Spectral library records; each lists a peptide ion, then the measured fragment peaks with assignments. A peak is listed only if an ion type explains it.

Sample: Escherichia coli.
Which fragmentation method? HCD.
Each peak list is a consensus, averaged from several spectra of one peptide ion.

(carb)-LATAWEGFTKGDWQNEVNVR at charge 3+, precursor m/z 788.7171
[175.122,71] <y1>
[226.120,27] <internal ATA-H2O>
[228.136,55] <b2>
[244.131,75] <internal ATA>
[311.175,100] <b3-H2O>
[329.184,32] <b3>
[382.212,77] <b4-H2O>
[730.391,38] <y6>
[825.410,86] <y14++>
[858.441,41] <y7>
[889.933,46] <y15++>
[982.973,85] <y16++>
[1018.505,50] <y17++>
[1044.517,40] <y8>
[1104.523,34] <y19++>
[1148.594,29] <b10>
[1216.582,84] <y10>
Match confidence: 0.99

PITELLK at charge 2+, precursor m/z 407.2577
[70.066,100] <immonium P>
[74.061,3] <immonium T>
[84.045,7] <immonium E-H2O>
[84.082,11] <immonium K-NH3>
[86.097,86] <immonium L/I>
[102.055,6] <immonium E>
[129.103,17] <y1-H2O>
[130.087,14] <y1-NH3>
[147.113,18] <y1>
[183.150,44] <a2>
[197.129,3] <internal IT-H2O>
[211.145,13] <b2>
[213.087,2] <internal TE-H2O>
[215.140,11] <internal IT>
[231.098,7] <internal TE>
[243.134,7] <internal EL>
[260.198,8] <y2>
[294.181,3] <b3-H2O>
[312.192,7] <b3>
[373.282,6] <y3>
[441.236,6] <b4>
[603.373,17] <y5>
[716.456,7] <y6>
Match confidence: 0.99